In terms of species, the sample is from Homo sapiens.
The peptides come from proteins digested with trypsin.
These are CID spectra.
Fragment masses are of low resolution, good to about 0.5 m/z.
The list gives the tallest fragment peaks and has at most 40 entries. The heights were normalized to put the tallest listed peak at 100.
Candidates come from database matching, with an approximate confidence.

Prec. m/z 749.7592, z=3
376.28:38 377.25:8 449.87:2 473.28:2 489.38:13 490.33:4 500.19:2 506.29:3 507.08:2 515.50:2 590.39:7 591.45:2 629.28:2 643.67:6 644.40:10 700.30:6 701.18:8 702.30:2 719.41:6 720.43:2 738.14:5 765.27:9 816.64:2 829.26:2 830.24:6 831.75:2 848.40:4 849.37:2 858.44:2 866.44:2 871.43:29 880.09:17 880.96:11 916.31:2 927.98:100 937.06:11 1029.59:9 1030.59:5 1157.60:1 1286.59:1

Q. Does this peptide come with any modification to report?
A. Yes, specifically a TMT 6/10/11-plex tag on the N-terminus and a TMT 6/10/11-plex tag on K15.

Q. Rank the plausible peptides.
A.
#1 [TMT6plex]-TELNQTIQELEETLK[TMT6plex] (prob. 90%)

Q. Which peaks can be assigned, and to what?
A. 927.98 = b14-H2O(2+), 376.28 = y1, 871.43 = b13-H2O(2+) or b13-NH3(2+), 880.09 = b13(2+), 489.38 = y2, 1029.59 = b7, 765.27 = b11(2+), 377.25 = y1 isotope, 590.39 = y3, 700.30 = b10(2+), 719.41 = y4, 1030.59 = b7 isotope, 490.33 = y2 isotope, 848.40 = y5, 506.29 = b7-H2O(2+), 720.43 = y4 isotope, 849.37 = y5 isotope, 591.45 = y3 isotope, 1157.60 = b8, 1286.59 = b9

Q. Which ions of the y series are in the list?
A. y1, y2, y3, y4 and y5.

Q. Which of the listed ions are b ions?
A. b7, b8, b9, b10, b11 and b13.

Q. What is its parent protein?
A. Homer protein homolog 1 (HOMER1, Q86YM7), residues 247 to 261.

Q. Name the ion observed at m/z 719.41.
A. m/z 719.41, ion y4, the last 4 residues (ETLK), charge 1+.